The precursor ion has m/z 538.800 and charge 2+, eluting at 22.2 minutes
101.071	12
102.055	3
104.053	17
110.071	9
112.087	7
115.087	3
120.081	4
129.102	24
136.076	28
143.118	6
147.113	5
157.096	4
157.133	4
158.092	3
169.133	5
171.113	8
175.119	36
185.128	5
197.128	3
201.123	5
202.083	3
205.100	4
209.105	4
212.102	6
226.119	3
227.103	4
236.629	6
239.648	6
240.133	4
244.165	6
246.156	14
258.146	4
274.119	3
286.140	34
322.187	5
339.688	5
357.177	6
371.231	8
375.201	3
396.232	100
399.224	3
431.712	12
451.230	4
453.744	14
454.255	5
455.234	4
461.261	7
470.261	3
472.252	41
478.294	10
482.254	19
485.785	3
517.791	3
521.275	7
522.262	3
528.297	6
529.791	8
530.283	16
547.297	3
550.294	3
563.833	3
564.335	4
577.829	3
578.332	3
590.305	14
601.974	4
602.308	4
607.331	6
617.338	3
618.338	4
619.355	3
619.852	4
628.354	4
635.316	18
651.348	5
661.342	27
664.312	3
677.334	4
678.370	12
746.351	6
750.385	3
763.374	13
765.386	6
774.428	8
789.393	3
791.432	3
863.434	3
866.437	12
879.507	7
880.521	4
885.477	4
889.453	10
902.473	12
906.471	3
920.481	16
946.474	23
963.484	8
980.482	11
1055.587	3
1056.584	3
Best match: LGDLAEFRR (prob. 99%)
Modified residues: none
Elemental formula: C47H77N15O14
Calculated monoisotopic mass: 1075.5774 Da
Backbone bonds with an ion: 6 of 8
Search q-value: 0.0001
Source protein: Restriction modification system DNA specificity domain (Amuc_1914, B2UNL1)
Position in protein: 24-32
Taxon: Akkermansia muciniphila
Stretches of unproven order: E6-R8
Assigned peaks:
102.055 E immonium
112.087 R-NH3 immonium
120.081 F immonium
143.118 a2
157.133 internal-LA-CO
158.092 y1-NH3
171.113 b2
175.119 y1
185.128 internal-LA
258.146 a3
286.140 b3
339.688 y5^2
357.177 internal-GDLA
371.231 a4
396.232 y6^2
399.224 b4
453.744 y7^2
461.261 y3-NH3
470.261 b5
482.254 y8^2
529.791 prec-H2O^2
530.283 prec-NH3^2
590.305 y4-NH3
607.331 y4
661.342 y5-NH3
678.370 y5
774.428 y6-NH3
889.453 y7-NH3
902.473 b8
906.471 y7
946.474 y8-NH3
Looks chimeric with: NKKELAGSGIGVTMQYPEAR [z=4] - y2 246.156, y3 375.201, y4 472.252, y5 635.316, y6 763.374, b9 885.477, b11 1055.587

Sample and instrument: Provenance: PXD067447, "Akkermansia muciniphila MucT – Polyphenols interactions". Material from Akkermansia muciniphila ATCC BAA-835 was analysed. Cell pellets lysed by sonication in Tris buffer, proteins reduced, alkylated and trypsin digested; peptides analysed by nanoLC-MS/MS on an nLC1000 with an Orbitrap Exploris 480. The sample: strain: MucT (ATCC BAA-835); material: cells; medium: basal medium; treatment: vehicle control; time: 12 h. Proteins were subjected to digestion with trypsin. MS2 spectra: HCD, acquired on Orbitrap Exploris 480.